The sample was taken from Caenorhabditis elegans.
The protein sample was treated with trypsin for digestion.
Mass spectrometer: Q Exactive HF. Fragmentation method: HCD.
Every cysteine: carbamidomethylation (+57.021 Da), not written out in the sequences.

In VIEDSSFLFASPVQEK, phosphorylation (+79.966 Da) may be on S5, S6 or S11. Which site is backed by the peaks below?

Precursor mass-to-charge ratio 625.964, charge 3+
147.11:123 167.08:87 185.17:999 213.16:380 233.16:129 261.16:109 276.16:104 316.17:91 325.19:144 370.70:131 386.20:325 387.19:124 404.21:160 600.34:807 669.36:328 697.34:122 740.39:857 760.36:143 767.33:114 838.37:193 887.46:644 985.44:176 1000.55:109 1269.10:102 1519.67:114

VIEDSSFLFAS[Phospho]PVQEK, with S11 as the site. y6 at 767.33, y7 at 838.37 and y8 at 985.44 can be explained by S11 but not by S6. The ions y6 at 767.33, y7 at 838.37 and y8 at 985.44 fit S11 and not S5.

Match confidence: 0.99
Matched peaks: 185.17 (a2) | 740.39 (y7-H3PO4) | 600.34 (y5) | 887.46 (y8-H3PO4) | 213.16 (b2) | 669.36 (y6-H3PO4) | 386.20 (y3-H2O) | 838.37 (y7) | 985.44 (y8) | 404.21 (y3) | 325.19 (int PVQ) | 760.36 (b7-H2O) | 370.70 (y7-H3PO4^2+) | 233.16 (int FL-CO) | 387.19 (y3-NH3) | 147.11 (y1) | 767.33 (y6) | 261.16 (int FL) | 1000.55 (y9-H3PO4) | 276.16 (y2)